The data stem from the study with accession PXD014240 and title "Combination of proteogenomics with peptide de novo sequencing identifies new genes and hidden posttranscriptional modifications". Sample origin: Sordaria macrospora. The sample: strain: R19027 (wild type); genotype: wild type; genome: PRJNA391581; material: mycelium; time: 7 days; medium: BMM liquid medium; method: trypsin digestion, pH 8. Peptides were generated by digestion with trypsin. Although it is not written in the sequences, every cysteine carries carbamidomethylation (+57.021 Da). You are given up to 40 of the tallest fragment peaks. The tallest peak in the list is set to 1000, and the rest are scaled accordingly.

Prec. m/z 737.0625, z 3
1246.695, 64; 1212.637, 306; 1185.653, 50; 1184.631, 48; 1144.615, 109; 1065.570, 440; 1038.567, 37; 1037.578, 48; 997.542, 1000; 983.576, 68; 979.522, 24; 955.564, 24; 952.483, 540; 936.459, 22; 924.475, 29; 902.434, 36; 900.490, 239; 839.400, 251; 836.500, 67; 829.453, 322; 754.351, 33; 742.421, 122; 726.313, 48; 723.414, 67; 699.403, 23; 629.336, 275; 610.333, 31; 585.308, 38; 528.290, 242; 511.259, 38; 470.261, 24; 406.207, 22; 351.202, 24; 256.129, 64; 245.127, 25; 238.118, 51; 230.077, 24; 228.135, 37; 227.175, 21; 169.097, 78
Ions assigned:
528.290  y4
629.336  y5
742.421  y6
829.453  y7
900.490  y8
997.542  y9
1144.615  y10
230.077  b2
726.313  b6
839.400  b7
952.483  b8
1065.570  b9
1212.637  b10
511.259  y4-NH3
1037.578  a9
169.097  int PA
227.175  int II
238.118  int PAS-H2O
245.127  int FP
256.129  int PAS
470.261  int PASIT
610.333  int PNREI
723.414  int PNREII
Suggested sequence: NDPNREIIIFPASITPQQR, 99%
Modified residues: none; Chemical formula: C97H157N29O30; Theoretical neutral mass: 2208.1651 Da; Mass error: +0.3 ppm; Organism: Sordaria macrospora; Neutral mass: 2208.166 Da; Residues the ladder does not order: N1-D2, P3-E6, P16-R19